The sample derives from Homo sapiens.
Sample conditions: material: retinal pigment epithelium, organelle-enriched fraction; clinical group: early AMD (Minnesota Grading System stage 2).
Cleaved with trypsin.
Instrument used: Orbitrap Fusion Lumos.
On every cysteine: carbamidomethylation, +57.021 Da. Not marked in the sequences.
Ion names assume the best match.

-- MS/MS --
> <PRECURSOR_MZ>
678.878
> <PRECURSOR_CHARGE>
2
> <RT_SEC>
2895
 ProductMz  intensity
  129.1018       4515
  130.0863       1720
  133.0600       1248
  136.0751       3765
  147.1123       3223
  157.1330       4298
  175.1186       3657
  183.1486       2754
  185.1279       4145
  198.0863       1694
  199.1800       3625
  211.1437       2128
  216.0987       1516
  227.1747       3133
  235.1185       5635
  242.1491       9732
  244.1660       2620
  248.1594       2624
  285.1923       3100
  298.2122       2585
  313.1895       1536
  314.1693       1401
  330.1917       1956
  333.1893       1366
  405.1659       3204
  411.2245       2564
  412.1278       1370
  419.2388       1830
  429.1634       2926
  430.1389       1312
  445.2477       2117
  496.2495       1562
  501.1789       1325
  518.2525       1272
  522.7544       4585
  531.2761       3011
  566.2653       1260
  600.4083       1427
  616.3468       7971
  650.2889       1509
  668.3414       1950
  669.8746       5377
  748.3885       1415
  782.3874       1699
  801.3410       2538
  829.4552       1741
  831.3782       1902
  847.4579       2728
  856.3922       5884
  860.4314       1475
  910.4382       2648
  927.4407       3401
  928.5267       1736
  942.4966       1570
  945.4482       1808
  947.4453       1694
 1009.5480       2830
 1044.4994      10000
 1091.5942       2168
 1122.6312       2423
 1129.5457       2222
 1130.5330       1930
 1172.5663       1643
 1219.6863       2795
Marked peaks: 147.1123 -> y1, 248.1594 -> y2, 411.2245 -> y3, 1009.5480 -> y9, 1122.6312 -> y10, 1219.6863 -> y11, 235.1185 -> b2, 748.3885 -> b7, 847.4579 -> b8, 129.1018 -> y1-H2O, 130.0863 -> y1-NH3, 330.1917 -> b3-H2O, 829.4552 -> b8-H2O, 928.5267 -> b9-H2O, 1091.5942 -> b10-H2O, 669.8746 -> parent-H2O++, 136.0751 -> Imm-Y
Best hit: HPLTGEIVVYTK, 0.99
Chemical formula: C63H101N15O18; Theoretical neutral mass: 1355.7449 Da; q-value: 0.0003; Protein: Phospholipid-transporting ATPase VB (ATP10B, O94823); Precursor neutral mass: 1355.741 Da; Order not fixed by the main ion series: T4-I7